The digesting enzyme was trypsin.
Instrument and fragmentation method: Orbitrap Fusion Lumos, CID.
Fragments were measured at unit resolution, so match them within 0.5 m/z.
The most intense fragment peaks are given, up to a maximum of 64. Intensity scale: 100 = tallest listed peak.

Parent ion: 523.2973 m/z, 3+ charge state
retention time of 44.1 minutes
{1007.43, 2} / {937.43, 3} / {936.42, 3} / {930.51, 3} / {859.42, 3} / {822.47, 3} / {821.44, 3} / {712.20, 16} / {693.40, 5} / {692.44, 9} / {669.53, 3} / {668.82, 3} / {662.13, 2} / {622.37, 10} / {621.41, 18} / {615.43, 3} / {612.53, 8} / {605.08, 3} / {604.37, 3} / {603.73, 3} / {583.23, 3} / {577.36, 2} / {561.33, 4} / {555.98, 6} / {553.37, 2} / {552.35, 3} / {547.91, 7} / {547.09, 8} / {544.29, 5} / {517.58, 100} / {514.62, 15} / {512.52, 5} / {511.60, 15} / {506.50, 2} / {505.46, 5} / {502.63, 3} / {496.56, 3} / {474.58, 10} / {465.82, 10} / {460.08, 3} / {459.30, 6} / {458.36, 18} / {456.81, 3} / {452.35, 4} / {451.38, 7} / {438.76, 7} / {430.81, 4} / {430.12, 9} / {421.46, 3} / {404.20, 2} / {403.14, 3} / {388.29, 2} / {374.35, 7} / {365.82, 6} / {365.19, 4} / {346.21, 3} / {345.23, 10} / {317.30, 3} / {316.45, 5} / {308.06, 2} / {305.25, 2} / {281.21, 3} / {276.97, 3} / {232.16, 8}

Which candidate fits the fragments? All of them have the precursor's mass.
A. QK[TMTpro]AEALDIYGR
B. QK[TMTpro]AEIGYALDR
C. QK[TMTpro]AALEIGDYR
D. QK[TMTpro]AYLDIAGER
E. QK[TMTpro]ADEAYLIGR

(E)

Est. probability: 99%
Fragment assignments: prec-18^3 at 517.58, y4 at 458.36, y5 at 621.41, b6^2 at 474.58, y3 at 345.23, y5 iso1 at 622.37, y6 at 692.44, b5-18^2 or b5-17^2 at 430.12, b7-18^2 at 547.09, b8^2 at 612.53, y2 at 232.16, b5^2 at 438.76, y4 iso1 at 459.30, y6 iso1 at 693.40, b2 at 561.33, y7 at 821.44, y8 at 936.42, b3-17 at 615.43